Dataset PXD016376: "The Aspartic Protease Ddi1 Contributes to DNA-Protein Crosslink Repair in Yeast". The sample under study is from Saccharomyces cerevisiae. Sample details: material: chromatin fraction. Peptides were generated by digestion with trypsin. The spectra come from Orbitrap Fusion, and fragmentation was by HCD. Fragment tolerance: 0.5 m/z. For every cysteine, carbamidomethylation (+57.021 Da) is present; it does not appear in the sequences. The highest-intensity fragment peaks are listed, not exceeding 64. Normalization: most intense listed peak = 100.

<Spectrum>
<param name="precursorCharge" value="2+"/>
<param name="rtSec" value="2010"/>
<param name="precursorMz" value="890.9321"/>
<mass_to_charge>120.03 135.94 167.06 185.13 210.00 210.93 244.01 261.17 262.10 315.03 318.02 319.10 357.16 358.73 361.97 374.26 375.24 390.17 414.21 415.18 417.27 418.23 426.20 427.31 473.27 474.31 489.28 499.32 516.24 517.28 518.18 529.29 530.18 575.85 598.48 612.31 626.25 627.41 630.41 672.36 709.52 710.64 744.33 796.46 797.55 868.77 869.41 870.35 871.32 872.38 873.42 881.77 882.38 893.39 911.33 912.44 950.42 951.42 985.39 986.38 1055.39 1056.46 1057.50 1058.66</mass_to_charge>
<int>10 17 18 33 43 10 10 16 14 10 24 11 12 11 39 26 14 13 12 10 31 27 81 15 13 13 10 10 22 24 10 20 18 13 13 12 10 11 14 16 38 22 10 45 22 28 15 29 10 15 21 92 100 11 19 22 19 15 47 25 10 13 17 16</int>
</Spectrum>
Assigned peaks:
185.13 y1 +R[Label:13C(6)15N(4)]
426.20 y3 +QL
612.31 y5 +AD
796.46 y7 +AL
911.33 y8 +D
626.25 b6
870.35 b8 +ED
985.39 b9 +D
1056.46 b10 +A
167.06 y1-H2O
882.38 precursor-H2O(2+)
427.31 y3 M+1
797.55 y7 M+1
871.32 b8 M+1
986.38 b9 M+1
Candidates, best first:
#1 R[Label:13C(6)15N(4)]GATTEEDDALADQLR[Label:13C(6)15N(4)]	secure
Elemental formula: C58[13C]12H117N15[15N]8O30 | Calculated monoisotopic mass: 1779.8502 Da | Precursor error: -0.3 ppm | Matched intensity: 34% | Bonds covered: 7 of 15 | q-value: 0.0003 | From protein: Anthranilate synthase component 1 (TRP2, P00899) | Residues: 320-335 | Residues whose order the peaks leave open: R1-E6, E7-D8, A12-D13, Q14-L15